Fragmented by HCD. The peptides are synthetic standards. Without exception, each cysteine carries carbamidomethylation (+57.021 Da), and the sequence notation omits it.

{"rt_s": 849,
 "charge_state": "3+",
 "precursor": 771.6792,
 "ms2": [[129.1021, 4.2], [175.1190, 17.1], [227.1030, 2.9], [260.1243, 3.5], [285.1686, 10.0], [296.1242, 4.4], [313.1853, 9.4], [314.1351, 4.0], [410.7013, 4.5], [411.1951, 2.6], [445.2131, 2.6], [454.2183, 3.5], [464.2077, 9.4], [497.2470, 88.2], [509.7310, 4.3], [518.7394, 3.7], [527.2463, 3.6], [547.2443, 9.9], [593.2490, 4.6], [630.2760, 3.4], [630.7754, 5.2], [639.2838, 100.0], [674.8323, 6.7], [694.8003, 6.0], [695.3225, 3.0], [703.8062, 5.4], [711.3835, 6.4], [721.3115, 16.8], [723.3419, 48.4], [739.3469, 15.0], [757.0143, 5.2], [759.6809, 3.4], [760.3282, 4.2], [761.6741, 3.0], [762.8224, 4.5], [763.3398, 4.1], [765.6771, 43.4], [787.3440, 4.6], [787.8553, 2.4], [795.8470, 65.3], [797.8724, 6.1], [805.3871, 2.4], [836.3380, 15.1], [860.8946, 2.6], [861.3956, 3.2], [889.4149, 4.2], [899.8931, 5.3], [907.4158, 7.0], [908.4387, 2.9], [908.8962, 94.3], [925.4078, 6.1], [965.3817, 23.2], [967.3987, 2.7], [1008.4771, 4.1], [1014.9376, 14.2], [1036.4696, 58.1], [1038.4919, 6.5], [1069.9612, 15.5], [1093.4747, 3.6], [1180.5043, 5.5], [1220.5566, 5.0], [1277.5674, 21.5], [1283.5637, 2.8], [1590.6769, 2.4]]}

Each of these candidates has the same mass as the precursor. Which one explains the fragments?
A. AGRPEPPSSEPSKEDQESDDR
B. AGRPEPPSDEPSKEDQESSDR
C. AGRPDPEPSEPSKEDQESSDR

The answer is C, AGRPDPEPSEPSKEDQESSDR. Matched fragment ions of the b and y series: 5 for A, 24 for B and 29 for C.

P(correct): 99%
Ion assignments: 175.12 is y1, 227.10 is PE internal, 285.17 is b3, 296.12 is EPS-H2O internal, 313.19 is PSK internal, 314.14 is EPS internal, 410.70 is b8^2+, 445.21 is b9-H2O^2+, 454.22 is b9^2+, 464.21 is y4, 497.25 is b5, 509.73 is b10-H2O^2+, 518.74 is b10^2+, 547.24 is y9^2+, 593.25 is y5, 630.28 is y11-H2O^2+, 630.78 is y11-NH3^2+, 639.28 is y11^2+, 674.83 is b13^2+, 694.80 is y12-H2O^2+, 703.81 is y12^2+, 721.31 is y6, 723.34 is b7, 739.35 is b14^2+, 765.68 is parent-H2O^3+, 787.86 is b15-H2O^2+, 795.85 is y14^2+, 836.34 is y7, 860.89 is b16^2+, 861.40 is b16^2+ M+1, 889.41 is b9-H2O, 899.89 is y16-H2O^2+, 908.90 is y16^2+, 925.41 is b17^2+, 965.38 is y8, 1008.48 is a10, 1014.94 is y18^2+, 1036.47 is b10, 1069.96 is b20^2+, 1093.47 is y9, 1180.50 is y10, 1220.56 is b12, 1277.57 is y11, 1590.68 is y14